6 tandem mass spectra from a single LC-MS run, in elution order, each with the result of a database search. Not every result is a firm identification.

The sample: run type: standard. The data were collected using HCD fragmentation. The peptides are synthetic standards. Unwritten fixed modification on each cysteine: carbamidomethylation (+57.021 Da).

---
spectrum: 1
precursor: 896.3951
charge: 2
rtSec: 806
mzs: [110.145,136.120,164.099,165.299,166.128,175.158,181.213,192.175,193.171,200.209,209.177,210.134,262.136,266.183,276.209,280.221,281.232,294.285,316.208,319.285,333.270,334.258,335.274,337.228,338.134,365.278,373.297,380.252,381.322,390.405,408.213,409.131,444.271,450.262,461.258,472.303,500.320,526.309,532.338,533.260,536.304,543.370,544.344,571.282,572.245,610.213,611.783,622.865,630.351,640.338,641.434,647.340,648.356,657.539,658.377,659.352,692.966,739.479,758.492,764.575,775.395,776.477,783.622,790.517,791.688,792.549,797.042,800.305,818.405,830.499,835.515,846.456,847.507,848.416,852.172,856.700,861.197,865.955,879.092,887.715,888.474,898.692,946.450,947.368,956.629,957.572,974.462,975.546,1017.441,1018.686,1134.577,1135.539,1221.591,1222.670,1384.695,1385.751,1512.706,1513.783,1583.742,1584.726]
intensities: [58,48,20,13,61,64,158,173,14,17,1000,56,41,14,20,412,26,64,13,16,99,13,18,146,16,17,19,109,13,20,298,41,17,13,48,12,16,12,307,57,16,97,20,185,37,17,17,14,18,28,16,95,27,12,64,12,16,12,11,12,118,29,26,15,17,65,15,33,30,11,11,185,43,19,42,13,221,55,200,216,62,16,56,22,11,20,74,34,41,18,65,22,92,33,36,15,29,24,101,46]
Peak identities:
  800.305 b8-H2O
  974.462 y9
  1017.441 b10
Proposed peptide: AHAGAYSCQAQDAQGTR
Estimated probability: 60%
Not ruled out: anything else (prob. 40%)
Observed mass: 1790.776 Da

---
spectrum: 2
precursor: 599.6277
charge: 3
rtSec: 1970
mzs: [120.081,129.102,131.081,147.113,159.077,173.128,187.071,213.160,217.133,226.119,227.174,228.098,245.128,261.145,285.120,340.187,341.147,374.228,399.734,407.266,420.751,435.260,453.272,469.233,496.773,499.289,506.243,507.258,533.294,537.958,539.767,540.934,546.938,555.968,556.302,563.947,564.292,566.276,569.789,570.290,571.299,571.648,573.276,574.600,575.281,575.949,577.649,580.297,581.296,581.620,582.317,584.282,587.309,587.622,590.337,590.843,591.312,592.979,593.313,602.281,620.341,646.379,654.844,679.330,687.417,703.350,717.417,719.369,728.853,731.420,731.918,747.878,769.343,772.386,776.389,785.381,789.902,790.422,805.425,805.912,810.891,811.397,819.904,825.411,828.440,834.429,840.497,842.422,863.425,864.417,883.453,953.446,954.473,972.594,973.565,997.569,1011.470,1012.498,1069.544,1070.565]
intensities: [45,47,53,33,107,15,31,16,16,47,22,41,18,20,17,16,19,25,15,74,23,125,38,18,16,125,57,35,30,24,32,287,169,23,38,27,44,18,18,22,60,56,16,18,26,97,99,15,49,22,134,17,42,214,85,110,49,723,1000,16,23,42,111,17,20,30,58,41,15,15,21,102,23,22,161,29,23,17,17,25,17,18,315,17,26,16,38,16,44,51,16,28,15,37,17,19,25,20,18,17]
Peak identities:
  120.081 F immonium
  131.081 a2
  159.077 b2
  228.098 b3-H2O
  285.120 b4-H2O
  546.938 y15+++
  569.789 y9++
  570.290 y9++ 13C
  575.949 y16+++
  602.281 b7
  654.844 y11++
  719.369 y12++
  747.878 y13++
  776.389 y14++
  810.891 y15-H2O++
  811.397 y15-NH3++
  819.904 y15++
  863.425 y16++
Proposed peptide: ASSGGELGSLFDHHVQR
Estimated probability: 99%
Calculated mass: 1795.8602 Da
Cleavages seen: 8 of 16
Observed mass: 1795.861 Da

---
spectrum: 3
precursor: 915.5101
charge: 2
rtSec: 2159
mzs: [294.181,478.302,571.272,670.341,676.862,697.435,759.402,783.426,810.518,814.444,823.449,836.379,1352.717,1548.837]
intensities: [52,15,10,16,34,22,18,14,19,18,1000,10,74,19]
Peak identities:
  294.181 internal PPV
  478.302 b5
  676.862 y12++
  697.435 y6
  810.518 y7
  814.444 y15-H2O++
  823.449 y15++
  1352.717 y12
  1548.837 y14
Proposed peptide: ALPPVPSQDDIPLSRPK
Estimated probability: 90%
Calculated mass: 1829.0047 Da
Cleavages seen: 5 of 16
Observed mass: 1829.006 Da

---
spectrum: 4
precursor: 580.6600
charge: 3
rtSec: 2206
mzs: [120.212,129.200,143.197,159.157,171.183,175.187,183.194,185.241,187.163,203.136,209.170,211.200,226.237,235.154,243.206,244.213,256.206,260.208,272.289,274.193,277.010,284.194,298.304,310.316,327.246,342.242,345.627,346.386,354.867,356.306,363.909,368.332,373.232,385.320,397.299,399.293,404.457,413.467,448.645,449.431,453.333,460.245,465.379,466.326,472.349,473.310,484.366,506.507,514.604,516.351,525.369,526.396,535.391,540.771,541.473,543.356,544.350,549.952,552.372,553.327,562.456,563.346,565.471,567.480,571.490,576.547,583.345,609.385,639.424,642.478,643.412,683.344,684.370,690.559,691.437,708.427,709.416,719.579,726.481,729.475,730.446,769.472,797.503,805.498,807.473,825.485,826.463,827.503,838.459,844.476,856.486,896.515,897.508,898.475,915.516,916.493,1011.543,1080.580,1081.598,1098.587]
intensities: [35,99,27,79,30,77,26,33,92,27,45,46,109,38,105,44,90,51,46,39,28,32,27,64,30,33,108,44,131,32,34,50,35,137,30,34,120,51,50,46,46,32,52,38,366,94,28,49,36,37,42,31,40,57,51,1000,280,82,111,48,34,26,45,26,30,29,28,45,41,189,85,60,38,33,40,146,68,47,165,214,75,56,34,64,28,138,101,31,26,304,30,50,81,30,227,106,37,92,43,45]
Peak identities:
  807.473 b8-H2O
  825.485 b8
  896.515 b9
  898.475 y9-NH3
  1011.543 b10
  1080.580 b11-H2O
  1098.587 b11
Proposed peptide: NKPLVSSVADSVASPLR
Estimated probability: 90%
Calculated mass: 1738.9577 Da
Cleavages seen: 4 of 16
Observed mass: 1738.958 Da

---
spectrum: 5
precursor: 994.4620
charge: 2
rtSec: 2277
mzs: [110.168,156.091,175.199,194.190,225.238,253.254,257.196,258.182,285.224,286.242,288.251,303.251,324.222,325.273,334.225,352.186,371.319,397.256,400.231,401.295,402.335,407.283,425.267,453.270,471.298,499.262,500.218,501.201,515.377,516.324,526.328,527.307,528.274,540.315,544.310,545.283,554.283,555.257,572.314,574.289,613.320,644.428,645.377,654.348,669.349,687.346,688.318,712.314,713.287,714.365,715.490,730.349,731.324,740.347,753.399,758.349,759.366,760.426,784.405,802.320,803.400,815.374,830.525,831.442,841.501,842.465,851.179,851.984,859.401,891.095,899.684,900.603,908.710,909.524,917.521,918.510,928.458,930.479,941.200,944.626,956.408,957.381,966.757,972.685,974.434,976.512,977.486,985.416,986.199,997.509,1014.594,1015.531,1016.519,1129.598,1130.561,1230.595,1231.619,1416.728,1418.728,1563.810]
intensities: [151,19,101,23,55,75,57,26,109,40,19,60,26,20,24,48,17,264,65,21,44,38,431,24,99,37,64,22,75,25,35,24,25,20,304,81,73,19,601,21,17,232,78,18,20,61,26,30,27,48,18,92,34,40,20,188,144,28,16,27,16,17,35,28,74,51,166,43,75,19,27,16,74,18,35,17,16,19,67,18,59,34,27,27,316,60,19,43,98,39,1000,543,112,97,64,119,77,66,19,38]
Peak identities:
  956.408 b8-H2O
  997.509 y9-NH3
  1230.595 y11
Proposed peptide: TADHFWTDPSADELVQR
Estimated probability: 60%
Not ruled out: anything else (prob. 40%)
Observed mass: 1986.909 Da

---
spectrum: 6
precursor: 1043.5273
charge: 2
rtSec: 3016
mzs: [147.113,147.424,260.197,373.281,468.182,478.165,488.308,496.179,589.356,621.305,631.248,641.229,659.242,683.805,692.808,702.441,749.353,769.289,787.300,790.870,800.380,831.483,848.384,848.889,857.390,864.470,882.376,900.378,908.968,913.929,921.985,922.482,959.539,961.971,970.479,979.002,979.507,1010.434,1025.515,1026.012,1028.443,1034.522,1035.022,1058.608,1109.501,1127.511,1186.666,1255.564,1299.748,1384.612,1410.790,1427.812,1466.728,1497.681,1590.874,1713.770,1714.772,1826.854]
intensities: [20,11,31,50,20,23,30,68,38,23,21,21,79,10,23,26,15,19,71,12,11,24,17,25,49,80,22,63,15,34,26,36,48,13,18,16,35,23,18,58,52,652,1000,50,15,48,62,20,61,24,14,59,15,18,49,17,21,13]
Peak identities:
  147.113 y1
  260.197 y2
  373.281 y3
  468.182 a4
  478.165 b4-H2O
  488.308 y4
  496.179 b4
  589.356 y5
  631.248 a5
  641.229 b5-H2O
  659.242 b5
  683.805 b11-H2O++
  692.808 b11++
  702.441 y6
  749.353 b12++
  769.289 b6-H2O
  787.300 b6
  790.870 b13-H2O++
  831.483 y7
  848.384 b14-H2O++
  848.889 b14-H2O++ 13C
  857.390 b14++
  864.470 y14++
  882.376 b7-H2O
  900.378 b7
  913.929 b15++
  921.985 y15++
  922.482 y15++ 13C
  959.539 y8
  970.479 b16++
  979.002 y16++
  979.507 y16++ 13C
  1010.434 b8-H2O
  1028.443 b8
  1034.522 precursor-H2O++
  1035.022 precursor-NH3++
  1058.608 y9
  1109.501 b9-H2O
  1127.511 b9
  1186.666 y10
  1255.564 b10
  1299.748 y11
  1384.612 b11
  1410.790 y12-NH3
  1427.812 y12
  1590.874 y13
  1713.770 b14
  1714.772 b14 13C
  1826.854 b15
Proposed peptide: ENDHYQLQVQELTDLLK
Estimated probability: 99%
Calculated mass: 2085.0378 Da
Cleavages seen: 16 of 16
Observed mass: 2085.040 Da